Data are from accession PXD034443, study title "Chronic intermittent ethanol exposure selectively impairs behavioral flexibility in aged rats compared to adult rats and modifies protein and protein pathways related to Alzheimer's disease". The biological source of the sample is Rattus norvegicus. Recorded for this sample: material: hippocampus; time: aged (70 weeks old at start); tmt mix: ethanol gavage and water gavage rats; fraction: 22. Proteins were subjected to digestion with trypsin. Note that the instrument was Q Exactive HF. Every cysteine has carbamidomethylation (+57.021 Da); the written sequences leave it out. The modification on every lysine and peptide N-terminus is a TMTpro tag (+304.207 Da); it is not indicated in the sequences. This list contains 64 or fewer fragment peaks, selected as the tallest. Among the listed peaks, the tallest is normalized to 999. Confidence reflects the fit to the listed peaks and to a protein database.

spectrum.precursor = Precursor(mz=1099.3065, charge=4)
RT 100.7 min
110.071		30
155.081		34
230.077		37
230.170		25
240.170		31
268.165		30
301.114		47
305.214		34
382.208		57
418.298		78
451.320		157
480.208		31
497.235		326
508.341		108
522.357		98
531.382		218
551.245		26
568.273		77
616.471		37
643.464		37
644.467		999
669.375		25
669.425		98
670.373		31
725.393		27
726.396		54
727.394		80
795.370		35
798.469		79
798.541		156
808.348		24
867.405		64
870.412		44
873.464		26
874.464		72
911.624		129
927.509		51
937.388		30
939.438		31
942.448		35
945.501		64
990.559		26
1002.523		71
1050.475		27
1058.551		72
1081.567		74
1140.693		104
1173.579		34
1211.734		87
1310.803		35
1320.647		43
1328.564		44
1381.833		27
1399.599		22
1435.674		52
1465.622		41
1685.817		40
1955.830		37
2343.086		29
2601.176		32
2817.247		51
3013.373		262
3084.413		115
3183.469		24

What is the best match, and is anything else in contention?
* ILIPGINDAVAPVTDEEHELYDHIDFDMEEFAK (prob. 99%)

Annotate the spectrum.
b3 644.467, internal PGIND 497.235, y22 3013.373, b2 531.382, y1 451.320, b5 798.541, b6 911.624, y23 3084.413, b8 1140.693, y3 669.425, y2 522.357, b9 1211.734, y4 798.469, b1 418.298, internal PGINDA 568.273, y6 1058.551, internal PGIN 382.208, y9 1435.674, y5 927.509, y20 2817.247, internal NDA 301.114, y8 1320.647, y11 1685.817, internal ND 230.077, a3 616.471, b10 1310.803, internal PG 155.081, tag ion 305.214, y7 1173.579, y18 2601.176, internal IPG 268.165, immonium H 110.071, y16 2343.086, b11 1381.833, y24 3183.469

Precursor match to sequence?
Calculated m/z 1099.3063 implies an error of +0.2 ppm.